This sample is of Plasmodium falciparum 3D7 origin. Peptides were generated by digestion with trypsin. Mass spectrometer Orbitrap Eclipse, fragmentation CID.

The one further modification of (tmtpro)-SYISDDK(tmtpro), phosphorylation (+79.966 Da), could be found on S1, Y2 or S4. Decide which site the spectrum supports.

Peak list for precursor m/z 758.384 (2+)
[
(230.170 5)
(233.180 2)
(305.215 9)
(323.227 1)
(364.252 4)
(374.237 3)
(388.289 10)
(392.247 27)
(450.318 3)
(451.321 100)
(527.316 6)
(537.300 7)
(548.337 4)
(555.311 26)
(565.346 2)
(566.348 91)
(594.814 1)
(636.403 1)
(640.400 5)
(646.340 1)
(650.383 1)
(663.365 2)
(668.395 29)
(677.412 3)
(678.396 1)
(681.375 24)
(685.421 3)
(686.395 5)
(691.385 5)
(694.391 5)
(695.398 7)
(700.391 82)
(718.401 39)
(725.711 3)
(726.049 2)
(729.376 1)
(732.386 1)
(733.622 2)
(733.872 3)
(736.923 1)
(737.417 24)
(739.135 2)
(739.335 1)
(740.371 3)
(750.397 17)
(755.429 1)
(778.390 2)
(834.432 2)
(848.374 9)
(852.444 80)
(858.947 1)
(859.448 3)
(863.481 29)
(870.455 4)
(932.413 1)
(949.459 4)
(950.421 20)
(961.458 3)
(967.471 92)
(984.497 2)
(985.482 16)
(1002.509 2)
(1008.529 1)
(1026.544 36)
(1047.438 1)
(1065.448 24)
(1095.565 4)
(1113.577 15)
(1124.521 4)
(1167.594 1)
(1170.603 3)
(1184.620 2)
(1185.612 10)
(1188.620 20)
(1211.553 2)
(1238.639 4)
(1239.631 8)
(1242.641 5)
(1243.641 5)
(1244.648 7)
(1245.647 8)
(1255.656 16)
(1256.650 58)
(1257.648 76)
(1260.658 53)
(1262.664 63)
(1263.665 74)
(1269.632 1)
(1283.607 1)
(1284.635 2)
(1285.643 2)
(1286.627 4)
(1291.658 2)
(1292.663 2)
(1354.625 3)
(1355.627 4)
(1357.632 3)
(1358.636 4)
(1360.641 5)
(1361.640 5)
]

Position of the modification: S4. Written out: (tmtpro)-SYIS(ph)DDK(tmtpro). Ion(s) b_2 at 555.311, b_3 at 668.395 and y_4 at 848.374: match for S4, no match for Y2. The signal assigned to b_1 at 392.247, b_2 at 555.311 and b_3 at 668.395 is compatible with S4 and not with S1.

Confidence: 99%
Fragment matches:
305.215 whole tag
364.252 a_1
392.247 b_1
451.321 y_1
527.316 a_2
537.300 b_2-H2O
548.337 y_2-H2O
555.311 b_2
566.348 y_2
640.400 a_3
650.383 b_3-H2O
663.365 y_3-H2O
668.395 b_3
681.375 y_3
737.417 b_4-H3PO4
750.397 y_4-H3PO4
848.374 y_4
852.444 b_5-H3PO4
863.481 y_5-H3PO4
932.413 b_5-H2O
950.421 b_5
961.458 y_5
967.471 b_6-H3PO4
1026.544 y_6-H3PO4
1047.438 b_6-H2O
1065.448 b_6
1124.521 y_6